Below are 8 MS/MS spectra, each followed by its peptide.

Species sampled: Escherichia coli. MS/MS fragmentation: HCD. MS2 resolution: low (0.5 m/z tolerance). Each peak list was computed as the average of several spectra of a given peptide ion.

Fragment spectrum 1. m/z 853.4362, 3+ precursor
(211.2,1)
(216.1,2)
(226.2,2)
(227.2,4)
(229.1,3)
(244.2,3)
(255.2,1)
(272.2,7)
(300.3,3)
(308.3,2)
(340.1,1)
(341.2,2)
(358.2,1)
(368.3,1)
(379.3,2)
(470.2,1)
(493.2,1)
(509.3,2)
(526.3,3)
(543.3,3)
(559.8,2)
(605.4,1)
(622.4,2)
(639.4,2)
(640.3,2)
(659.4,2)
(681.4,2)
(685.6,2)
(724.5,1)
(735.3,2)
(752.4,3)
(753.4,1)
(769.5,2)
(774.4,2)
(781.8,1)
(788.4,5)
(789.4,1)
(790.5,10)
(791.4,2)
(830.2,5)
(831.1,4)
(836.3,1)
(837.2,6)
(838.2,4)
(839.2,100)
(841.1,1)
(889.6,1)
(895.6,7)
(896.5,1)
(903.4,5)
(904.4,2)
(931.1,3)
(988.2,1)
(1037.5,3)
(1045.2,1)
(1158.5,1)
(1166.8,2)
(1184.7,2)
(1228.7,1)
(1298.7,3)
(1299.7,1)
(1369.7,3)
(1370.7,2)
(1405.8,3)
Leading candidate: LLNENNALPPL(+6)ANFKDESGNEPR (0.99)
From protein: Phosphoethanolamine transferase EptC (eptC, P0CB39)
Protein's organism: Escherichia coli
Stretches of unproven order: E4-N6, P10-K15, E17-E21, P22-R23
Matched peaks:
* 227.2 = b2
* 272.2 = y2
* 341.2 = b3
* 559.8 = y15+++
* 752.4 = b7-NH3
* 753.4 = b7-NH3 13C
* 769.5 = b7
* 788.4 = y7
* 789.4 = y7 13C
* 790.5 = y14++
* 839.2 = y15++
* 895.6 = y16++
* 903.4 = y8
* 904.4 = y8 13C
* 931.1 = y17++
* 1166.8 = y21++

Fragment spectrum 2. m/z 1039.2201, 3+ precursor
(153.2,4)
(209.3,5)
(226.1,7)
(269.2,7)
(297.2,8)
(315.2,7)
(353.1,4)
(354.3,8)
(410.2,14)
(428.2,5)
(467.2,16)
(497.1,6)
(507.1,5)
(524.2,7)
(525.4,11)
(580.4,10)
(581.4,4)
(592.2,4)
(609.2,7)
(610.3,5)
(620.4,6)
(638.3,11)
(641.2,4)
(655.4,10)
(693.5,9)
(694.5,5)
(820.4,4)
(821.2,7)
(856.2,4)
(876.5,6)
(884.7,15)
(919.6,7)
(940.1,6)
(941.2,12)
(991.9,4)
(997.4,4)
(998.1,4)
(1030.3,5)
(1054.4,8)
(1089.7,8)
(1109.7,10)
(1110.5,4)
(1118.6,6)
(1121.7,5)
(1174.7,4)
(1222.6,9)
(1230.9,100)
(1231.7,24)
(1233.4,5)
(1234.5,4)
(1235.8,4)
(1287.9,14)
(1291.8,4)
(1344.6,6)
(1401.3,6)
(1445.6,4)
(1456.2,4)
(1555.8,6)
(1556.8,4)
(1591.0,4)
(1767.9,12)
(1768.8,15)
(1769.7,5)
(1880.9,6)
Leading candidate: GGTVLNIPQQLILPDTVHEGIVIN(deam)SAEMR (0.98)
From protein: Probable L,D-transpeptidase YbiS (ybiS, P0AAX8)
Protein's organism: Escherichia coli
Stretches of unproven order: G1-V4, P8-Q9, P14-R29
Matched peaks:
* 315.2 = b4
* 410.2 = b5-H2O
* 428.2 = b5
* 525.4 = b6-NH3
* 638.3 = b7-NH3
* 655.4 = b7
* 884.7 = y16++
* 940.1 = b18-H2O++
* 941.2 = y17++
* 1054.4 = y19++
* 1089.7 = b21-H2O++
* 1109.7 = y20-H2O++
* 1118.6 = y20++
* 1121.7 = b11
* 1230.9 = y22++
* 1287.9 = y23++
* 1344.6 = y24++
* 1401.3 = y25++
* 1768.8 = y16
* 1769.7 = y16 13C

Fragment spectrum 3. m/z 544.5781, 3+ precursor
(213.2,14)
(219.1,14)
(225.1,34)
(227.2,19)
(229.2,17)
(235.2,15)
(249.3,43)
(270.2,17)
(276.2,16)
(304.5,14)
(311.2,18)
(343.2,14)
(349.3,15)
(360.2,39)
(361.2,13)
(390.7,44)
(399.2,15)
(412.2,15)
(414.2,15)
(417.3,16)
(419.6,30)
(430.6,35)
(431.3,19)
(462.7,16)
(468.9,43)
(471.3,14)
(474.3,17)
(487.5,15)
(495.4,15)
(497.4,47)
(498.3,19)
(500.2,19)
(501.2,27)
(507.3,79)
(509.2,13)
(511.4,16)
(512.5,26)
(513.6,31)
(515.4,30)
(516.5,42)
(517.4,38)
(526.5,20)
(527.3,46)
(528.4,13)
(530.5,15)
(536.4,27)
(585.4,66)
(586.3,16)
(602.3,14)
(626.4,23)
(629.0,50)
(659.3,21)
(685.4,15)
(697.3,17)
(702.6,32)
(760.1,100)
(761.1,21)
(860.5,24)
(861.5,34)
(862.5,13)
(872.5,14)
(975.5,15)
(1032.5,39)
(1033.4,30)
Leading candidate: LN(deam)FSHGDYAEHGQR (0.99)
From protein: Pyruvate kinase I (pykF, P0AD61)
Protein's organism: Escherichia coli
Stretches of unproven order: G12-R14
Matched peaks:
* 229.2 = b2
* 249.3 = y4++
* 343.2 = y3-NH3
* 349.3 = y6++
* 360.2 = y3
* 361.2 = y3 13C
* 390.7 = y10+++
* 419.6 = y11+++
* 430.6 = y7++
* 497.4 = y4
* 498.3 = y4 13C
* 507.3 = y13+++
* 585.4 = y10++
* 626.4 = y5
* 629.0 = y11++
* 697.3 = y6
* 702.6 = y12++
* 760.1 = y13++
* 860.5 = y7
* 975.5 = y8
* 1032.5 = y9
* 1033.4 = y9 13C

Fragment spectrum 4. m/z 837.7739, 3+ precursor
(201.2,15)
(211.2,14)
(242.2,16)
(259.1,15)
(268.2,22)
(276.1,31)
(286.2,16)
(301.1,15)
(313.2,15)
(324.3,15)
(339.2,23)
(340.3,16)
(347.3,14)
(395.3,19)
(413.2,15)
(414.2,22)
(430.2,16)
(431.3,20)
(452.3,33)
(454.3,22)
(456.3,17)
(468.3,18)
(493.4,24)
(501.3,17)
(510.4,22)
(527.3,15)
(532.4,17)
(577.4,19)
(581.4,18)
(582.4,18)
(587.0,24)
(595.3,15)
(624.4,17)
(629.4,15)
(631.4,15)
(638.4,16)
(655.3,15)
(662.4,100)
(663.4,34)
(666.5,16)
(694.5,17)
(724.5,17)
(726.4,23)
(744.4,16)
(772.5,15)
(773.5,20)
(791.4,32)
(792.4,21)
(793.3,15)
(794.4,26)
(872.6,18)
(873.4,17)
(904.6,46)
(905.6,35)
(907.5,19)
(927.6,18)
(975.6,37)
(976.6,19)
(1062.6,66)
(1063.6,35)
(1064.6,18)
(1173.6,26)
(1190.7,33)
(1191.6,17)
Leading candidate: FQTAFAQLADN(deam)LQSALEPIL(+6)ADK (0.99)
From protein: Cytidine deaminase (cdd, P0ABF6)
Protein's organism: Escherichia coli
Stretches of unproven order: F1-Q2, T3-F5, A9-L12, P18-I19, L20-K23
Matched peaks:
* 259.1 = b2-NH3
* 276.1 = b2
* 430.2 = b4-H2O
* 452.3 = y4
* 595.3 = b5
* 662.4 = y6
* 663.4 = y6 13C
* 666.5 = b6
* 791.4 = y7
* 792.4 = y7 13C
* 794.4 = b7
* 904.6 = y8
* 907.5 = b8
* 975.6 = y9
* 976.6 = y9 13C
* 1062.6 = y10
* 1063.6 = y10 13C
* 1190.7 = y11
* 1191.6 = y11 13C

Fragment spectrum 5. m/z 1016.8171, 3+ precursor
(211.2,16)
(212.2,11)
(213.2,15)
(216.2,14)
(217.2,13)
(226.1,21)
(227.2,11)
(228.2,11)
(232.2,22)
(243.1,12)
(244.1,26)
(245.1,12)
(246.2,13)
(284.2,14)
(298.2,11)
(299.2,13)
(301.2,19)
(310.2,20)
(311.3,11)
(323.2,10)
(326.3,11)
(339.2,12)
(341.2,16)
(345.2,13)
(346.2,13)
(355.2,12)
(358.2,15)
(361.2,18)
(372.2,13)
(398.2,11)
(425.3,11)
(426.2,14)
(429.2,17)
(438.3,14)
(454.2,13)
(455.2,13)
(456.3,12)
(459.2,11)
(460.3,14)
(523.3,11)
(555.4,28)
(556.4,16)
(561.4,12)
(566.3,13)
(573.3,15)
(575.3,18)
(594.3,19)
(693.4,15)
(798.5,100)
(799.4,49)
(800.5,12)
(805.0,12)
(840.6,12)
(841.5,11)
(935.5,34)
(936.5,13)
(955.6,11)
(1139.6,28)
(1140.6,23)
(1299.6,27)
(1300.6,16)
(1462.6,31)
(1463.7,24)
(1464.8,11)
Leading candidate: ALNEGATITDEASALEYC(cam)GFHPQLVEGR (0.90)
From protein: 2-C-methyl-D-erythritol 4-phosphate cytidylyltransferase (ispD, Q46893)
Protein's organism: Escherichia coli
Stretches of unproven order: A1-N3, E4-E16, G19-F20, P22-Q23, G27-R28
Matched peaks:
* 232.2 = y2
* 299.2 = b3
* 361.2 = y3
* 460.3 = y4
* 555.4 = y5-H2O
* 573.3 = y5
* 798.5 = y7
* 799.4 = y7 13C
* 935.5 = y8
* 936.5 = y8 13C
* 955.6 = b18++ or y26+++
* 1139.6 = y10
* 1140.6 = y10 13C
* 1299.6 = y11
* 1300.6 = y11 13C
* 1462.6 = y12
* 1463.7 = y12 13C

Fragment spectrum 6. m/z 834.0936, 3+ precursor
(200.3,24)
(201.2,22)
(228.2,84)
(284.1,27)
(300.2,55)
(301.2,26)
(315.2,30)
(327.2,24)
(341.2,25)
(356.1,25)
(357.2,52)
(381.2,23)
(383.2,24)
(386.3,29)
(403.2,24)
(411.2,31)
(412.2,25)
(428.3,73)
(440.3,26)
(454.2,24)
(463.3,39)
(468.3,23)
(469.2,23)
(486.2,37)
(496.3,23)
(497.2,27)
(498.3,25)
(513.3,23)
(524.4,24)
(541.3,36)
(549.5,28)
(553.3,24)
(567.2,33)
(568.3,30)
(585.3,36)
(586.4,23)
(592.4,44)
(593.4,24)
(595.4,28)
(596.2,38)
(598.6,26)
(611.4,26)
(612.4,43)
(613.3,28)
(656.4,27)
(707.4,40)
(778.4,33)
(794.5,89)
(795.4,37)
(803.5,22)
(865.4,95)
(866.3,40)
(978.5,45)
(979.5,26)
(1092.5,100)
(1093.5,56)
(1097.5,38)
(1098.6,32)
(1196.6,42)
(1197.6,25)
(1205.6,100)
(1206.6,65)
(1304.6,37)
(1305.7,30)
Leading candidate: LNEALAAQGDNVVINL(+6)ASDEYFK (0.99)
From protein: DNA-binding and peroxide stress resistance protein YaaA (yaaA, P0A8I3)
Protein's organism: Escherichia coli
Stretches of unproven order: L1-N2, A7-N11, L16-K23
Matched peaks:
* 228.2 = b2
* 357.2 = b3
* 411.2 = b4-NH3
* 428.3 = b4
* 440.3 = y3-NH3
* 513.3 = a5
* 541.3 = b5
* 549.5 = b11++
* 612.4 = b6
* 978.5 = y8
* 979.5 = y8 13C
* 1092.5 = y9
* 1093.5 = y9 13C
* 1097.5 = b11
* 1098.6 = b11 13C
* 1196.6 = b12
* 1197.6 = b12 13C
* 1205.6 = y10
* 1206.6 = y10 13C
* 1304.6 = y11
* 1305.7 = y11 13C

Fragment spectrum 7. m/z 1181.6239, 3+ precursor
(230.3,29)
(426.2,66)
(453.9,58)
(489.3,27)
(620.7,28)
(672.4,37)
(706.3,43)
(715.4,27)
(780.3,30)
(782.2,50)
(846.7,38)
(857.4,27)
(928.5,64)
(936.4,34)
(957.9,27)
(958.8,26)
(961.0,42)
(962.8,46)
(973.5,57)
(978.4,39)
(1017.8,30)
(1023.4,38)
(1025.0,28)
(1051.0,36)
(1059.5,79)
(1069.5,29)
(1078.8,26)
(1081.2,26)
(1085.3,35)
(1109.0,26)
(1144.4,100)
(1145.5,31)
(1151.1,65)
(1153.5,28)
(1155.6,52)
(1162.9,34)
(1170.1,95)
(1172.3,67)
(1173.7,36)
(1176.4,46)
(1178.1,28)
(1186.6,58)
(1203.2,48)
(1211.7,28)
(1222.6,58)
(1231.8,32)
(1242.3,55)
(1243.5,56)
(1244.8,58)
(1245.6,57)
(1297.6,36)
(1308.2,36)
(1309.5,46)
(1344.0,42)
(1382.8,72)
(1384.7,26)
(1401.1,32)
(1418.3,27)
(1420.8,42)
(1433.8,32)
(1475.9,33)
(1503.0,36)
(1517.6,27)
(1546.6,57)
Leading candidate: LPAGLSSQILLQRPDIMEAEHALMAANANIGAAR (0.90)
From protein: Cation efflux system protein CusC (cusC, P77211)
Protein's organism: Escherichia coli
Stretches of unproven order: L1-L5, S7-A19, E20-H21, A26-N27, A28-R34
Matched peaks:
* 672.4 = y7
* 857.4 = y9
* 928.5 = y10
* 957.9 = b27+++
* 1017.8 = b19++
* 1059.5 = y11
* 1172.3 = y12
* 1243.5 = y13
* 1308.2 = b24++
* 1344.0 = b25++
* 1503.0 = y28++
* 1546.6 = y29++

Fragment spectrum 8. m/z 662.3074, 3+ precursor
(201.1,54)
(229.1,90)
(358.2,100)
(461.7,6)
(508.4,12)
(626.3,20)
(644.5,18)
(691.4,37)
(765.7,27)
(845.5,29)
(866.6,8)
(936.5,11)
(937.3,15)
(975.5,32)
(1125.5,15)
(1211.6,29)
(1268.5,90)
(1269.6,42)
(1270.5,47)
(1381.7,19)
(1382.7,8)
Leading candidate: IDEVFIGSC(mmts)MTNIGHFR (0.90)
From protein: Aconitate hydratase B (acnB, P36683)
Protein's organism: Escherichia coli
Stretches of unproven order: V4-F5, S8-C9, M10-R17
Matched peaks:
* 201.1 = a2
* 229.1 = b2
* 358.2 = b3
* 461.7 = y12+++
* 691.4 = y12++
* 936.5 = y16++
* 975.5 = y8
* 1211.6 = y10
* 1268.5 = y11
* 1269.6 = y11 13C
* 1381.7 = y12
* 1382.7 = y12 13C